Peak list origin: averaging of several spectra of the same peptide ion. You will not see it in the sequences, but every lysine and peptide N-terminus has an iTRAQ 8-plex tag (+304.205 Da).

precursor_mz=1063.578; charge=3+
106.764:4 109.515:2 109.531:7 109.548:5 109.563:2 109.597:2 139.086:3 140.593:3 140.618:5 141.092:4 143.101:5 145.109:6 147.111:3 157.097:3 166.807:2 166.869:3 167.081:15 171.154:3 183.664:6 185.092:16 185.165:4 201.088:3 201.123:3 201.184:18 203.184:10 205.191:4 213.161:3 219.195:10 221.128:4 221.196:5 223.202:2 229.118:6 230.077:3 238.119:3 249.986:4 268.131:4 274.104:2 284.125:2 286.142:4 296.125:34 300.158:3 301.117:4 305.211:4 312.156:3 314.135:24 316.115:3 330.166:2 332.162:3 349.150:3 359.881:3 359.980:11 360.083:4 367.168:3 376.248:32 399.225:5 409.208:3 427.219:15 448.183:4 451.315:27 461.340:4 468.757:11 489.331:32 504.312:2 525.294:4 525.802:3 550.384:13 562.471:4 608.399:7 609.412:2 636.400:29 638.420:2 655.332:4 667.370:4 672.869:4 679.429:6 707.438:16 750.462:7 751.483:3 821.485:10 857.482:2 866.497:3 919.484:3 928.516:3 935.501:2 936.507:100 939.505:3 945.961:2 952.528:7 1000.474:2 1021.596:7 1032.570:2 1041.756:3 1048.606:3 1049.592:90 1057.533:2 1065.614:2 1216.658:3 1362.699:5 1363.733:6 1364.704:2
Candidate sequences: {"ALFANDLPSELVEATTFLSDAEVK": "99%"}
Calculated mass: 3187.7114 Da; Explained intensity: 70%; Source protein: Germin-like protein subfamily 3 member 3 (GER3, P94072); Species: Arabidopsis thaliana; Residues the ladder does not order: P8-E10, L11-F17, S19-D20
Peak identities: int(PS-CO) 157.097, int(PS-H2O) 167.081, int(PS) 185.092, int(LV-CO) 185.165, int(EA) 201.088, int(LS) 201.123, int(LV) 213.161, int(DL) 229.118, int(ND) 230.077, int(SDA) 274.104, int(PSE-H2O) 296.125, int(VEA) 300.158, int(AND) 301.117, cleaved tag 305.211, int(SEL-H2O) 312.156, int(PSE) 314.135, int(DAE) 316.115, int(SEL) 330.166, b1 376.248, int(LPSE) 427.219, int(FAND) 448.183, y1 451.315, a2 461.340, b2 489.331, y2 550.384, a3 608.399, a3 13C 609.412, b3 636.400, int(PSELVE) 655.332, y3 679.429, b4 707.438, y4 750.462, b5 821.485, b6-NH3 919.484, y6-NH3 935.501, b6 936.507, y6 952.528, a7 1021.596, b7-NH3 1032.570, b7 1049.592, y7 1065.614, b9-NH3 1216.658, b10 1362.699

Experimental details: Organism of origin: Arabidopsis thaliana. Which fragmentation method? HCD.